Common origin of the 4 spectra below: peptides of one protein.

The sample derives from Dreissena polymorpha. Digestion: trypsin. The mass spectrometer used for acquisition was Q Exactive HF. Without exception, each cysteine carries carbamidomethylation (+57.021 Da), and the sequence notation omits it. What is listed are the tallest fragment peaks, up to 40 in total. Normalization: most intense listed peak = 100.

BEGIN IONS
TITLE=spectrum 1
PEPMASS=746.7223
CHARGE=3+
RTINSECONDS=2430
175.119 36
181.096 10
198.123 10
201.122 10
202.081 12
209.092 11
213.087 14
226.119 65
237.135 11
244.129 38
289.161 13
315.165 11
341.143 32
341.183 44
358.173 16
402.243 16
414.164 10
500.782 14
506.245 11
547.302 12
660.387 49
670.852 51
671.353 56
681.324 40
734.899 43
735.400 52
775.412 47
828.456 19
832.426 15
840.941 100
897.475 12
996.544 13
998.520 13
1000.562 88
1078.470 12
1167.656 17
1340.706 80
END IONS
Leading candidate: DKNSLPDKPNEPKDIVLCR (very strong)
Peak assignments: y1 at 175.12, internal SL at 201.12, internal NS at 202.08, internal PD at 213.09, b2-H2O at 226.12, b2 at 244.13, internal NSL at 315.17, b3-NH3 at 341.14, internal PDK at 341.18, b3 at 358.17, y8 2+ at 500.78, y4 at 547.30, y5 at 660.39, y11 2+ at 670.85, y11 2+ M+1 at 671.35, internal PDKPNE at 681.32, y12 2+ at 734.90, y12 2+ M+1 at 735.40, y6 at 775.41, y14-NH3 2+ at 832.43, y14 2+ at 840.94, y15 2+ at 897.48, y8 at 1000.56, y11 at 1340.71

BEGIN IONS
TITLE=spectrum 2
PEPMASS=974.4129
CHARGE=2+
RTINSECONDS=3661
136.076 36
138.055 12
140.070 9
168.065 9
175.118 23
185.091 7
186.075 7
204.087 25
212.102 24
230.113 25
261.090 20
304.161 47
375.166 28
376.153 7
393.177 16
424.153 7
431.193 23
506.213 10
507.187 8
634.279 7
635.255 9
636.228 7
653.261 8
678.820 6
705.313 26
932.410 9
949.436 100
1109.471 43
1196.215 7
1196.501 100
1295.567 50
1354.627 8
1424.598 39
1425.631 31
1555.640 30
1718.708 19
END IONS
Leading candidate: QTYMEVSCPFAQSDER (very strong)
Peak assignments: immonium Y at 136.08, y1 at 175.12, b2-H2O at 212.10, b2 at 230.11, internal ME at 261.09, y2 at 304.16, b3-H2O at 375.17, b3-NH3 at 376.15, b3 at 393.18, internal YME at 424.15, y4 at 506.21, b4-NH3 at 507.19, y5 at 634.28, b5-H2O at 635.26, b5-NH3 at 636.23, b5 at 653.26, y6 at 705.31, y8-NH3 at 932.41, y8 at 949.44, y9 at 1109.47, y10 at 1196.50, y11 at 1295.57, y12 at 1424.60, y13 at 1555.64, y14 at 1718.71

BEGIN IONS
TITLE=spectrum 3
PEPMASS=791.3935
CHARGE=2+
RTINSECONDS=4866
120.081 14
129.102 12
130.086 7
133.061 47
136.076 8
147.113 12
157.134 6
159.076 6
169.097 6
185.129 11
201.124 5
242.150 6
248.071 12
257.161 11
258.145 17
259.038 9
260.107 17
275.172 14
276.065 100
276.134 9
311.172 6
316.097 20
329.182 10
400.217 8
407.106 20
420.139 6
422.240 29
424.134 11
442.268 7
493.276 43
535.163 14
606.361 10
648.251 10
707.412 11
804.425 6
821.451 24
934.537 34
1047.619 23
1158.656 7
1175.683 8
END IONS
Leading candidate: DCMQLLNTIAFQK (very strong)
Peak assignments: immonium F at 120.08, y1-H2O at 129.10, y1-NH3 at 130.09, y1 at 147.11, internal IA-CO at 157.13, internal IA at 185.13, internal QL at 242.15, a2 at 248.07, y2-H2O at 257.16, y2-NH3 at 258.15, internal MQ at 260.11, y2 at 275.17, b2 at 276.07, internal FQ at 276.13, internal LNT-H2O at 311.17, internal LNT at 329.18, internal NTIA at 400.22, b3 at 407.11, internal CMQ at 420.14, y3 at 422.24, internal LLNT at 442.27, y4 at 493.28, b4 at 535.16, y5 at 606.36, b5 at 648.25, y6 at 707.41, y7-NH3 at 804.43, y7 at 821.45, y8 at 934.54, y9 at 1047.62, y10-NH3 at 1158.66, y10 at 1175.68

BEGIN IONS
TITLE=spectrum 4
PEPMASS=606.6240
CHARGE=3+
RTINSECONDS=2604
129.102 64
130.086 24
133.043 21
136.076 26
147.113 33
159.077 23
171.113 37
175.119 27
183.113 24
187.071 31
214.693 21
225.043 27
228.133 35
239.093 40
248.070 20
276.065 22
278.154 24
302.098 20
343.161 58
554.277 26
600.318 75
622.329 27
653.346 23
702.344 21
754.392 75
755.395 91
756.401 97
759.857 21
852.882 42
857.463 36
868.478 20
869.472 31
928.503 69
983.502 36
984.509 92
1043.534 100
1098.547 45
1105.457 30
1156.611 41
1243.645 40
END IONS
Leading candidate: IGEDCSLDATRPPQMK (very strong)
Peak assignments: y1-H2O at 129.10, y1-NH3 at 130.09, immonium C(cam) at 133.04, y1 at 147.11, b2 at 171.11, y2 at 278.15, internal GED at 302.10, y5 at 600.32, y11 2+ at 622.33, y12 2+ at 702.34, y13 2+ at 759.86, y15 2+ at 852.88, y7 at 857.46, y8 at 928.50, y9 at 1043.53, y10 at 1156.61, y11 at 1243.65

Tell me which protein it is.
VWFD domain-containing protein (DPMN_056666, A0A9D4HTT9).

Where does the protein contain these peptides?
DKNSLPDKPNEPKDIVLCR (82-100), DCMQLLNTIAFQK (686-698), IGEDCSLDATRPPQMK (815-830), QTYMEVSCPFAQSDER (889-904).

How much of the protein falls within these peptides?
64 of the 1013 residues, or 6%.